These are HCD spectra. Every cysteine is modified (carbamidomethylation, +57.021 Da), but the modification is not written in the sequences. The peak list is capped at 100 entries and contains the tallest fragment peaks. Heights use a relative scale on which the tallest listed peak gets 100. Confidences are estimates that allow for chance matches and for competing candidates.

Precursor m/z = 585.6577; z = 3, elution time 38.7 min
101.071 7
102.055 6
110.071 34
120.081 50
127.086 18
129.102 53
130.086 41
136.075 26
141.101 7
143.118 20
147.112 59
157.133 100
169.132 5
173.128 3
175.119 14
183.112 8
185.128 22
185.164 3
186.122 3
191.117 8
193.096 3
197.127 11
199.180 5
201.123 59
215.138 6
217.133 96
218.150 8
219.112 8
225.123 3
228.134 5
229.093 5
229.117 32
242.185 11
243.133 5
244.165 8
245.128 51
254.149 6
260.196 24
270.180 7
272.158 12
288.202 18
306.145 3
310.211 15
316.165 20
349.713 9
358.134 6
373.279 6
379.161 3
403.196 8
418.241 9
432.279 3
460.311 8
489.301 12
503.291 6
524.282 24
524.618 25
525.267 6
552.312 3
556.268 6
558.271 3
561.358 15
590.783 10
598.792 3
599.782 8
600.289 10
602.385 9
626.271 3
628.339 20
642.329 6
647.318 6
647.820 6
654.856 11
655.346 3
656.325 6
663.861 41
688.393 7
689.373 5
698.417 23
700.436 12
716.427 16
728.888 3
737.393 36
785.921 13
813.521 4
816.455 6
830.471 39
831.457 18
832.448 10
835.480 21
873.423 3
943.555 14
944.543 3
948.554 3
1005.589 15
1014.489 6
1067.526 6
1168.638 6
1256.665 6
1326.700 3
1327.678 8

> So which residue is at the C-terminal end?
Lysine, i.e. K.

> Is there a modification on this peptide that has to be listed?
None.

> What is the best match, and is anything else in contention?
1. AIPFASYGLHHTSLLK	very strong

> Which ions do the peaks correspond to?
immonium H = 110.071; immonium F = 120.081; y1-H2O+ = 129.102; y1-NH3+ = 130.086; immonium Y = 136.075; y1+ = 147.112; a2+ = 157.133; int(SL-CO) = 173.128; int(SL-H2O) = 183.112; b2+ = 185.128; int(FA-CO) = 191.117; int(SL) = 201.123; int(PF-CO) = 217.133; int(FA) = 219.112; y2-H2O+ = 242.185; int(PF) = 245.128; y2+ = 260.196; int(FAS) = 306.145; int(PFA) = 316.165; y6++ = 349.713; y3+ = 373.279; int(ASYG) = 379.161; int(PFAS) = 403.196; y7++ = 418.241; y4+ = 460.311; y9++ = 503.291; y14+++ = 524.282; y14+++ isotope = 524.618; y5+ = 561.358; y11++ = 628.339; y12-H2O++ = 654.856; y12-NH3++ = 655.346; y12++ = 663.861; y6+ = 698.417; y13-NH3++ = 728.888; y13++ = 737.393; y14++ = 785.921; y7+ = 835.480; y8+ = 948.554; y9+ = 1005.589; y10+ = 1168.638; y12+ = 1326.700